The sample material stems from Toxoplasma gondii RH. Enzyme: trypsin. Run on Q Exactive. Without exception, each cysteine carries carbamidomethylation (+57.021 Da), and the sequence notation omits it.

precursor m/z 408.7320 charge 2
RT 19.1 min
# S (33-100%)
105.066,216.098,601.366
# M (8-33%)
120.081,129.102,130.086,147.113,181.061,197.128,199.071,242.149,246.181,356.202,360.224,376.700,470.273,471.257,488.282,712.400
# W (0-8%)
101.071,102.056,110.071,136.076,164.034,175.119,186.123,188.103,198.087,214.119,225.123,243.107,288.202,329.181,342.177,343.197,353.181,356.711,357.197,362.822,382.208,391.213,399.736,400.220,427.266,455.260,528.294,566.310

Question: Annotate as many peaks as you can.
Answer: y5 (601.366) | b2 (216.098) | y6-NH3 (712.400) | y4 (488.282) | y3 (360.224) | y1 (147.113) | y4-NH3 (471.257) | y1-H2O (129.102) | b2-NH3 (199.071) | internal QI (242.149) | y2 (246.181) | y4-H2O (470.273) | y1-NH3 (130.086) | internal IQNV (455.260) | prec-NH3^2 (400.220) | y3-NH3 (343.197) | internal NV-CO (186.123) | internal QNV (342.177) | a2 (188.103) | internal QN (243.107) | b2-H2O (198.087) | internal NV (214.119) | b3 (329.181) | imm(Q) (101.071)

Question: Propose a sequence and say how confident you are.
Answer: SQIQNVK
Estimated confidence: 99%

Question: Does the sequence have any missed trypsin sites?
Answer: None present.

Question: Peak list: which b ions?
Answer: b2 and b3.

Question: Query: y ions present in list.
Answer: y1, y2, y3, y4 and y5.

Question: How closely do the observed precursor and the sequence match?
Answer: The calculated m/z comes out at 408.7323, for an error of -0.8 ppm.